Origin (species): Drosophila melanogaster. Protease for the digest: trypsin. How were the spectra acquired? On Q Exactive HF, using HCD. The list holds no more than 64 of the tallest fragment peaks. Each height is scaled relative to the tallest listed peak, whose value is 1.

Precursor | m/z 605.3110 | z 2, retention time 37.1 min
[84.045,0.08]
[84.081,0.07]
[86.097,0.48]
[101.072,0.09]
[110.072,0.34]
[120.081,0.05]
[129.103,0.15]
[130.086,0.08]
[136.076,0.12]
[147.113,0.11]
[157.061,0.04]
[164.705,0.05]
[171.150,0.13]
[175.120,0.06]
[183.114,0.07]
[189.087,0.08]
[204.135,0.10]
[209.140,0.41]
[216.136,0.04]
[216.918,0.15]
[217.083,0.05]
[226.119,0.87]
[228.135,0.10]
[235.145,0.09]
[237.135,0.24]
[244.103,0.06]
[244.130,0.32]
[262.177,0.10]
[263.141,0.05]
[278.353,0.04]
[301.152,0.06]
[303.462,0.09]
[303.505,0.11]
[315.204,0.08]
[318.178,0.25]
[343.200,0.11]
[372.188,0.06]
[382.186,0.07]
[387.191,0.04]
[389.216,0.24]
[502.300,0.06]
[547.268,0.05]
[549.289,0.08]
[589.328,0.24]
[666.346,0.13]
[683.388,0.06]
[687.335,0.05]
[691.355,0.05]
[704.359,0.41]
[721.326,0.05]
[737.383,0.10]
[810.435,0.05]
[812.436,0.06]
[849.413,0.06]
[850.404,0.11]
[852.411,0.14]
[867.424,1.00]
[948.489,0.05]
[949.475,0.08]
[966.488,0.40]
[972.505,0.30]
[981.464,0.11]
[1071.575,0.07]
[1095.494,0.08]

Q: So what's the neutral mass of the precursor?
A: Subtract 1.00728 from the m/z and multiply the result by 2: 1208.607 Da.

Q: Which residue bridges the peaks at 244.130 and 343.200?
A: The match is valine (V): gap 99.070, residue mass 99.068.

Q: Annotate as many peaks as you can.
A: 147.113: y1 +K, 204.135: y2 +G, 318.178: y3 +N, 389.216: y4 +A, 502.300: y5 +L, 589.328: y6 +S, 704.359: y7 +D, 867.424: y8 +Y, 966.488: y9 +V, 244.130: b3 +GSV, 343.200: b4 +V, 129.103: y1-H2O, 130.086: y1-NH3, 301.152: y3-NH3, 372.188: y4-NH3, 687.335: y7-NH3, 849.413: y8-H2O, 850.404: y8-NH3, 948.489: y9-H2O, 949.475: y9-NH3, 226.119: b3-H2O, 216.136: a3, 315.204: a4, 235.145: VY-CO internal, 263.141: VY internal, 387.191: DSLA internal, 84.081: imm. K-NH3, 86.097: imm. L/I, 136.076: imm. Y

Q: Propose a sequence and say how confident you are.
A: GSVVYDSLANGK
Match confidence: very strong, 99%
Lower-ranked matches: none found